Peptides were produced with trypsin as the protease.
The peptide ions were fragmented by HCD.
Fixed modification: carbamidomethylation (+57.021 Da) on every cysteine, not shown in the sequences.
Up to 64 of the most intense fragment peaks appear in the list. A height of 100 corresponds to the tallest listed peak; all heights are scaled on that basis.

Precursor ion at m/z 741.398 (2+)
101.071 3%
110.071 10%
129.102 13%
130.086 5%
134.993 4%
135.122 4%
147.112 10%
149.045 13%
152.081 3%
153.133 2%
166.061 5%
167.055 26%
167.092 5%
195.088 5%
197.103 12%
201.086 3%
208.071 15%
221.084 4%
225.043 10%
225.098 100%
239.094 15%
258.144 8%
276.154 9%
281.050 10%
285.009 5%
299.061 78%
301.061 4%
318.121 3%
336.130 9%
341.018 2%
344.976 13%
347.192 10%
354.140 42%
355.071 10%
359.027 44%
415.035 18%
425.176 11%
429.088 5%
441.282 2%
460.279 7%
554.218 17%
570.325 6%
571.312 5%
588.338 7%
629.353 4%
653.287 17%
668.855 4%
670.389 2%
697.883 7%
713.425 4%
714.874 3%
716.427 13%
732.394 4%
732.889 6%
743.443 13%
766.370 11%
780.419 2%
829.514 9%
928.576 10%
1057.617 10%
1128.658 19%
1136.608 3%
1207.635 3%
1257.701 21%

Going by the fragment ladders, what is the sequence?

The 2+ precursor ion, m/z 741.398, has neutral mass 1480.781 Da.

From the C-terminus, the y series, with water plus one proton (19.018) as its origin:
y1 147.112: +128.094 = K
y2 276.154: +129.042 = E
y3 347.192: +71.038 = A
y4 460.279: +113.087 = L/I
y5 588.338: +128.059 = Q
y6 716.427: +128.089 = K
y7 829.514: +113.087 = L/I
y8 928.576: +99.062 = V
y9 1057.617: +129.041 = E
y10 1128.658: +71.041 = A
y11 1257.701: +129.043 = E
From the last y ion up to MH+: 224.09 = a mass that would fit H + S

b ladder, read from the N-terminal end, beginning with a proton (1.007):
b2 225.098: +224.091 = a mass that would fit H + S
b3 354.140: +129.042 = E
b4 425.176: +71.036 = A
b5 554.218: +129.042 = E
b6 653.287: +99.069 = V
b7 766.370: +113.083 = L/I

Sequence with mass gaps: <gap 224.091>EAEVLKQLAEK. L = Leu or Ile.

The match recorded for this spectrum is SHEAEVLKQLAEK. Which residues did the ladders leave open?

The gap of 224.091 is SH, calculated 224.091.
Whole peptide: calculated 1480.789 Da, measured 1480.781.

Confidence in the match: 99%
Fragment ions:
101.071	imm(Q)
110.071	imm(H)
129.102	y1-H2O+
130.086	y1-NH3+
147.112	y1+
197.103	a2+
201.086	EA internal
225.098	b2+
258.144	y2-H2O+
276.154	y2+
336.130	b3-H2O+
347.192	y3+
354.140	b3+
425.176	b4+
441.282	KQLA internal
460.279	y4+
554.218	b5+
570.325	y5-H2O+
571.312	y5-NH3+
588.338	y5+
629.353	y11++
653.287	b6+
697.883	y12++
716.427	y6+
732.394	prec-H2O++
732.889	prec-NH3++
766.370	b7+
829.514	y7+
928.576	y8+
1057.617	y9+
1128.658	y10+
1257.701	y11+